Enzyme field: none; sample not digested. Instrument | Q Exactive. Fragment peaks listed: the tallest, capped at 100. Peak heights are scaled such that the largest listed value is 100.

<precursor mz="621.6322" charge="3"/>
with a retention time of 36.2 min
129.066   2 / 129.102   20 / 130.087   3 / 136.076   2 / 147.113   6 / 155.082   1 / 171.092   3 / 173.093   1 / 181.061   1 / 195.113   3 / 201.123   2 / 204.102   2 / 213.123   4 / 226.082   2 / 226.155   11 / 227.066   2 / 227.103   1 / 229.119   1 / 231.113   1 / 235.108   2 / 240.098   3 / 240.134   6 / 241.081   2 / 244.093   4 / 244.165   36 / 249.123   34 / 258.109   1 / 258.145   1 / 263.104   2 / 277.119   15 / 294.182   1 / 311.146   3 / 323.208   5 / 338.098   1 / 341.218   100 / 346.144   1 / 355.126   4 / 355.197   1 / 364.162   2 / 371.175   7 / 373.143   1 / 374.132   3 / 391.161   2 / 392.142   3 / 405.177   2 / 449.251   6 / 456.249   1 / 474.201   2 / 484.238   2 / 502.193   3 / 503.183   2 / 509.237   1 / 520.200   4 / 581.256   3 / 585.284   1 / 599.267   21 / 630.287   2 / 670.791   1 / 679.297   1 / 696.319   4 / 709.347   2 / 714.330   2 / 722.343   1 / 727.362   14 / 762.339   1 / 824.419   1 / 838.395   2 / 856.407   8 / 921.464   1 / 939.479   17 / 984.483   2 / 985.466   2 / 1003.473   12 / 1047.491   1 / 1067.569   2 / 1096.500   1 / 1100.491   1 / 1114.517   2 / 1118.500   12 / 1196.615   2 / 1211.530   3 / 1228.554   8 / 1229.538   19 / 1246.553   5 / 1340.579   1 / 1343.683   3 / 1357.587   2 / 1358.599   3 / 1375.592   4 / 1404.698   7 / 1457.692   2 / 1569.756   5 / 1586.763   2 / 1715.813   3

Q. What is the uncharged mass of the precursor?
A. Applying (m/z − 1.00728) × 3 yields 1861.875 Da.

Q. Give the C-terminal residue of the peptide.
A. K (lysine).

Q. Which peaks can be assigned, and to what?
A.
y1: 147.113
y2: 244.165
y3: 341.218
y4: 456.249
y5: 585.284
y6: 714.330
y8: 939.479
y9: 1067.569
y10: 1196.615
y11: 1343.683
y13: 1586.763
y14: 1715.813
b2: 277.119
b3: 405.177
b4: 520.200
y1-H2O: 129.102
y1-NH3: 130.087
y2-H2O: 226.155
y3-H2O: 323.208
y6-H2O: 696.319
y7-H2O: 824.419
y8-H2O: 921.464
y13-NH3: 1569.756
b4-H2O: 502.193
a2: 249.123
internal PP: 195.113
internal DF-CO: 235.108
internal EQ-H2O: 240.098
internal EK-H2O: 240.134
internal QD: 244.093
internal EQ: 258.109
internal EK: 258.145
internal DF: 263.104
internal EKP: 355.197
internal DFE-H2O: 374.132
internal QDF: 391.161
internal DFE: 392.142
internal PKEE: 484.238
internal PKEED: 599.267

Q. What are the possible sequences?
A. FEQDFEKPKEEDPPK - almost certain

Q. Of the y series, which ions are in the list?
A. y1, y2, y3, y4, y5, y6, y8, y9, y10, y11, y13 and y14.